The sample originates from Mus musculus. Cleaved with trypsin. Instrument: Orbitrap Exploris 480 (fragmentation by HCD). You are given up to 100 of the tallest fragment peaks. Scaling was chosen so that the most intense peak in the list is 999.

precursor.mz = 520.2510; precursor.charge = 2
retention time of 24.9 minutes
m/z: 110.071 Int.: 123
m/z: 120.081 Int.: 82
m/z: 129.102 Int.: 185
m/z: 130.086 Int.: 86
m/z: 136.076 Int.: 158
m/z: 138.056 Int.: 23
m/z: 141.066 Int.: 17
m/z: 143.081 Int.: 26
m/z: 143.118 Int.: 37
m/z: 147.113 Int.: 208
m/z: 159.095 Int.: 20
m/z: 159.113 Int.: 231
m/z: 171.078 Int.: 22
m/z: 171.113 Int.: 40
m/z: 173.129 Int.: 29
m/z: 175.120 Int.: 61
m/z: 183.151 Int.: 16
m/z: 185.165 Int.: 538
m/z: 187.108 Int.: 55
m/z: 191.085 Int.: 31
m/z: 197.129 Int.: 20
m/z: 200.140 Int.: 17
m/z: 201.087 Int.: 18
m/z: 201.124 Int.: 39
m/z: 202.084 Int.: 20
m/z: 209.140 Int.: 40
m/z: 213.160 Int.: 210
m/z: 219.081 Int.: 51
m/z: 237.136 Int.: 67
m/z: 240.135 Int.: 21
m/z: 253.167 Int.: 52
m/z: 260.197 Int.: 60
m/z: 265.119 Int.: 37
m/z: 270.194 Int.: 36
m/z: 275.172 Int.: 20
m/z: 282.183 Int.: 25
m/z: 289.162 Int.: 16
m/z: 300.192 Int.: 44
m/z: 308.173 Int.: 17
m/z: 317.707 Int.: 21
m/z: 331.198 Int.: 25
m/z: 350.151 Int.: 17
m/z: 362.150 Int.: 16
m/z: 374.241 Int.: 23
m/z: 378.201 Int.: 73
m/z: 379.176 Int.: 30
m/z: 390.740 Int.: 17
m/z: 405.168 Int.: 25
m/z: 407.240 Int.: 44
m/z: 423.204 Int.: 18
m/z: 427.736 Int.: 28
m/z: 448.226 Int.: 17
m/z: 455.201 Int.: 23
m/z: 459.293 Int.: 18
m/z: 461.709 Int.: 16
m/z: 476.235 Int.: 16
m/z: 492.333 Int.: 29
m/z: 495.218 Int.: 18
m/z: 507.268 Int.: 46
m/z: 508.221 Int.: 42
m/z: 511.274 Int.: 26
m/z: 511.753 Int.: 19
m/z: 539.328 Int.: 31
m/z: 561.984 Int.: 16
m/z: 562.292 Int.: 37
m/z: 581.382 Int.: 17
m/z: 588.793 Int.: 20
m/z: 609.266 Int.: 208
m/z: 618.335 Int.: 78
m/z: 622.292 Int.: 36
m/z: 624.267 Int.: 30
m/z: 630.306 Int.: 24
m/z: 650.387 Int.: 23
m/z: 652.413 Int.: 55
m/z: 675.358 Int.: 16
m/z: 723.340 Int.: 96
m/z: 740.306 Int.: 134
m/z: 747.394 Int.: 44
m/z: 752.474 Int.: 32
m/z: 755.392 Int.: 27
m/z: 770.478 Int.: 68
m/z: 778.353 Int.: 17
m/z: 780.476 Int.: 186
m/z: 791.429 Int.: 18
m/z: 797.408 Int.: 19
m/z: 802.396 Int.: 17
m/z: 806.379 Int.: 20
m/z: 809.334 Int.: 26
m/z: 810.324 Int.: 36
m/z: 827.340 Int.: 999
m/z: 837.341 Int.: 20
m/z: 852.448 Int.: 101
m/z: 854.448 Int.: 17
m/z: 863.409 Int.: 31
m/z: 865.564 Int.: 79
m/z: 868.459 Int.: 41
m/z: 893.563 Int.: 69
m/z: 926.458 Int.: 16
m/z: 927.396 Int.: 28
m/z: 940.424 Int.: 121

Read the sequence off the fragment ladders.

The precursor appears at m/z 520.2510 with charge 2+; its neutral mass is 1038.487 Da.

From a start of water plus a proton (19.018), the y ions read from the C-terminal end:
y1 175.120: +156.102 = R
y3 379.176: +204.056 = a gap, perhaps G + M(+15.99)
y4 508.221: +129.045 = E
y5 609.266: +101.045 = T
y6 740.306: +131.040 = M
y7 827.340: +87.034 = S
y8 940.424: +113.084 = L/I
Beyond the last y ion, up to the whole peptide (MH+): 99.07 = V

b series read N-terminus first; origin at a proton (1.007):
b2 213.160: +212.153 = a gap, perhaps L/I + V
b3 300.192: +87.032 = S

Result: VLSMTE[gap 204.056]R, incomplete where a mass is shown. I and L are not distinguished.

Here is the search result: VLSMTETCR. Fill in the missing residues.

204.056: TC, 204.057 by calculation
Whole peptide: calculated 1038.484 Da, measured 1038.487.

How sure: 99%
What each peak is:
  173.129 int(LS-CO)
  175.120 y1
  185.165 a2
  191.085 int(SM-CO)
  201.124 int(LS)
  213.160 b2
  219.081 int(SM)
  282.183 b3-H2O
  300.192 b3
  362.150 y3-NH3
  379.176 y3
  405.168 y7-H2O++
  461.709 y8-H2O++
  508.221 y4
  609.266 y5
  740.306 y6
  809.334 y7-H2O
  827.340 y7
  940.424 y8